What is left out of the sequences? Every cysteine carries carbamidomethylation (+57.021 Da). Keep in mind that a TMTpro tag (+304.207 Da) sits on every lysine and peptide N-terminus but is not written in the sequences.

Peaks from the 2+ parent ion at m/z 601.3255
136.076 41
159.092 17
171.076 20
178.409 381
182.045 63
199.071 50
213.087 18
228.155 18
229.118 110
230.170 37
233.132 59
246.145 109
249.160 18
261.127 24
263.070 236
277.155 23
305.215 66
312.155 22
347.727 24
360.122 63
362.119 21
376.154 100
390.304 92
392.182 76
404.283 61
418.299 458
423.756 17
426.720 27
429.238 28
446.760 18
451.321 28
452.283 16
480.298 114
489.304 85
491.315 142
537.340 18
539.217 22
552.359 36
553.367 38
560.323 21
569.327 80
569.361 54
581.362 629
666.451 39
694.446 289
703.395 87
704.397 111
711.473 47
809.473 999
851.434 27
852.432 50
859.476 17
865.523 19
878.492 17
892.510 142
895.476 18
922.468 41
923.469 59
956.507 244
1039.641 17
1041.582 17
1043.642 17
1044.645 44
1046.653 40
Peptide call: IYLDM(ox)LN
Match probability: 95%
Formula: C48[13C]7H89N9[15N]2O16S
Share of listed intensity explained: 66%
Backbone bonds with an ion: 5 of 6
Species: Homo sapiens
Neutral mass: 1200.636 Da
Cleavage: one end was not made by the enzyme
Explained peaks:
246.145  y2
418.299  b1
581.362  b2
694.446  b3
809.473  b4
956.507  b5
229.118  y2-NH3
376.154  y3-NH3
892.510  b5-CH4SO
390.304  a1
553.367  a2
666.451  a3
569.327  p-CH4SO 2+
233.132  int(M(ox)L-CO)
249.160  int(YL-CO)
261.127  int(M(ox)L)
263.070  int(DM(ox))
277.155  int(YL)
392.182  int(YLD)
539.217  int(YLDM(ox))
136.076  imm(Y)
305.215  intact tag

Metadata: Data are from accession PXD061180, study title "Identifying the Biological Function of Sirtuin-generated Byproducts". The material is from Homo sapiens. The proteins were cleaved with trypsin. MS/MS on Orbitrap Fusion Lumos, fragmentation by HCD.